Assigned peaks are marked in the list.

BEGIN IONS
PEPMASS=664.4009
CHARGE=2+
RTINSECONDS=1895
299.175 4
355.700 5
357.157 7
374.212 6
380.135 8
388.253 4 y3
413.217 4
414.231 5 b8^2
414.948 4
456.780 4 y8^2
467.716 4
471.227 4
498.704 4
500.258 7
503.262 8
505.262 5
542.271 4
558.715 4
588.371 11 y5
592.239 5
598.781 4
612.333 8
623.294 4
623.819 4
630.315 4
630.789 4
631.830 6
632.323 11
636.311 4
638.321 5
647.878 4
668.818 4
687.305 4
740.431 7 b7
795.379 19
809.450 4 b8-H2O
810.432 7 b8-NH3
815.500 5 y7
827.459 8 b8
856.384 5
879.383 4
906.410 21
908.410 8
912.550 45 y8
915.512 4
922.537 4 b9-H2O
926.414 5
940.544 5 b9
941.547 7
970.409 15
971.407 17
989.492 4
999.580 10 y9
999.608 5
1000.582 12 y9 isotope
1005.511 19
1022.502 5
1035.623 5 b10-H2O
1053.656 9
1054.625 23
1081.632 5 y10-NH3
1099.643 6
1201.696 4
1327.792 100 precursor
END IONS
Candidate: KTVSPQVSLLQK - 99%
Elemental formula: C59H106N16O18
Precursor error: +0.1 ppm
Explained intensity: 42%
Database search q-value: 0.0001

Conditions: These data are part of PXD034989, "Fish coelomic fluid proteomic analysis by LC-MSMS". The proteins underwent trypsin digestion. Measurements were performed with timsTOF Pro as the instrument.